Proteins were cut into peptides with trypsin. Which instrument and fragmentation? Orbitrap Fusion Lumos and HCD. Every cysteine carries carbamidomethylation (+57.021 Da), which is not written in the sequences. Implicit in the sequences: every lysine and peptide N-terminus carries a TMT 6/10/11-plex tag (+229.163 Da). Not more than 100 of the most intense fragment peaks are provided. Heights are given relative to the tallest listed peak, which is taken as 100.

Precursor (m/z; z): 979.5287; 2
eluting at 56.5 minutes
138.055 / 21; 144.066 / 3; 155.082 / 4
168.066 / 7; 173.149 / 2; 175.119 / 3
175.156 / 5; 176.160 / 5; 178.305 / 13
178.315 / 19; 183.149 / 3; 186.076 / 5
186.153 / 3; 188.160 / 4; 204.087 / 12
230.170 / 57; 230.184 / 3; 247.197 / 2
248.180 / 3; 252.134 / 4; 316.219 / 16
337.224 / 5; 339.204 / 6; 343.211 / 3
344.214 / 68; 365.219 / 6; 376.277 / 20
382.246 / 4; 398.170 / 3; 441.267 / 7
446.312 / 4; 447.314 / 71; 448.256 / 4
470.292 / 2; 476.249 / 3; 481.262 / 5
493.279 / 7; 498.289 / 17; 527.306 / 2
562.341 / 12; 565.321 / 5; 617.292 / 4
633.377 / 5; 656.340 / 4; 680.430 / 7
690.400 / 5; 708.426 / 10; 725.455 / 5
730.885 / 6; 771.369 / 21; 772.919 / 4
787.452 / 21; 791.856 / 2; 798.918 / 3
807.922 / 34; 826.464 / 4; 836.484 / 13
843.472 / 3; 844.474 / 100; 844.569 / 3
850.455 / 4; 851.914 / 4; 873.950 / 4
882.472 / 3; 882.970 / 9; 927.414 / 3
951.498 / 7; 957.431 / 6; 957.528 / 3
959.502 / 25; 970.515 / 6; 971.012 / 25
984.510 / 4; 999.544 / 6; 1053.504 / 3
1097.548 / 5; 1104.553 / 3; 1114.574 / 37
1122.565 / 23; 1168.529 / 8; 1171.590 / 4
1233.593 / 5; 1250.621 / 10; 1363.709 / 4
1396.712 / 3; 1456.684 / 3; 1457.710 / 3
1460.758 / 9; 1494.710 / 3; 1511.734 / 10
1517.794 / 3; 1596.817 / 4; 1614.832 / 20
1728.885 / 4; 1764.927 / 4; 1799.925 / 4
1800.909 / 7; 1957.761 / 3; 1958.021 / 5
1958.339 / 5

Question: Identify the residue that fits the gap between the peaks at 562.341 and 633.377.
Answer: The residue mass of alanine (A) is 71.037, which matches the gap of 71.036.

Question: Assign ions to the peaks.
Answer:
mz,ion
376.277,y(1)
447.314,y(2)
562.341,y(3)
633.377,y(4)
690.400,y(5)
787.452,y(6)
844.474,y(7)
959.502,y(8)
1122.565,y(9)
1250.621,y(10)
1363.709,y(11)
1460.758,y(12)
730.885,y(12)²⁺
1517.794,y(13)
1614.832,y(14)
807.922,y(14)²⁺
344.214,b(1)
441.267,b(2)
498.289,b(3)
708.426,b(5)
836.484,b(6)
999.544,b(7)
1114.574,b(8)
1171.590,b(9)
1396.712,b(12)
1511.734,b(13)
826.464,y(7)-H2O
1104.553,y(9)-H2O
1233.593,y(10)-NH3
1596.817,y(14)-H2O
798.918,y(14)-H2O²⁺
481.262,b(3)-NH3
1097.548,b(8)-NH3
1494.710,b(13)-NH3
316.219,a(1)
470.292,a(3)
680.430,a(5)
970.515,precursor-H2O²⁺
971.012,precursor-NH3²⁺
155.082,int PG
252.134,int PGP
339.204,int PLQ
365.219,int PGPL
493.279,int PGPLQ
617.292,int PLQYD
656.340,int PGPLQY
230.170,whole tag

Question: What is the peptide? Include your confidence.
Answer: NPGPLQYDGPGADAK (0.99)

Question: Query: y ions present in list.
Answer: y1, y2, y3, y4, y5, y6, y7, y8, y9, y10, y11, y12, y13 and y14.

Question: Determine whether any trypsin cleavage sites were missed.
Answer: Missed cleavages: none.

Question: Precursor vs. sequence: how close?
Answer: The calculated value is m/z 979.5228, and the resulting error is +6.0 ppm.